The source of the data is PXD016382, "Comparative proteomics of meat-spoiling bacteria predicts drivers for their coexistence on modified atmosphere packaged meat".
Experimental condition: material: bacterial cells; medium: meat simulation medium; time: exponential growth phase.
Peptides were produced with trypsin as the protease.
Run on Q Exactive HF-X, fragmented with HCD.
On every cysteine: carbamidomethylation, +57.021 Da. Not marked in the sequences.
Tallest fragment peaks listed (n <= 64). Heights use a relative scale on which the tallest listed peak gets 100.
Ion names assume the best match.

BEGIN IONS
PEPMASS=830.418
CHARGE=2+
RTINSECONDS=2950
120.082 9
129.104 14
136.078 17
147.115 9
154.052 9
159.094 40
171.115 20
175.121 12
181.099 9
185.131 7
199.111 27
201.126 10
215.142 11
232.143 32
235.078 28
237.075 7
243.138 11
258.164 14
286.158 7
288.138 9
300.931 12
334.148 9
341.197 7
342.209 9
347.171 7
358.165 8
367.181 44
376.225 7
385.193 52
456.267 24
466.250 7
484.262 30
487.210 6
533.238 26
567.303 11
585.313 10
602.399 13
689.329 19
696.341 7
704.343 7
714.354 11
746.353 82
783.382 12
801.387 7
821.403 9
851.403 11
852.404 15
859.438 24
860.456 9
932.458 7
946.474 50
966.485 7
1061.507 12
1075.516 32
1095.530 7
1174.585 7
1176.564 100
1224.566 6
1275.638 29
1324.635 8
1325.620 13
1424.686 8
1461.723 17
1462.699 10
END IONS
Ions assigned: 175.121 -> y1 +R, 232.143 -> y2 +G, 347.171 -> y3 +D, 533.238 -> y5 +GE, 689.329 -> y7 +GV, 746.353 -> y8 +G, 859.438 -> y9 +I, 946.474 -> y10 +S, 1075.516 -> y11 +E, 1176.564 -> y12 +T, 1275.638 -> y13 +V, 1461.723 -> y14 +W, 199.111 -> b2 +PT, 385.193 -> b3 +W, 484.262 -> b4 +V, 585.313 -> b5 +T, 714.354 -> b6 +E, 801.387 -> b7 +S, 181.099 -> b2-H2O, 367.181 -> b3-H2O, 466.250 -> b4-H2O, 567.303 -> b5-H2O, 696.341 -> b6-H2O, 783.382 -> b7-H2O, 171.115 -> a2, 456.267 -> a4, 821.403 -> precursor-H2O++, 201.126 -> internal VT, 258.164 -> internal WV-CO, 286.158 -> internal WV, 288.138 -> internal TW, 159.094 -> imm W
Potential peptides: {"PTWVTESIGGVGEDGR": 0.99}
Modifications: none
Theoretical neutral mass: 1658.7900 Da
Intensity explained: 71%
Backbone bonds with an ion: 12 of 15
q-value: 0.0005
Cleavage: one end was not made by the enzyme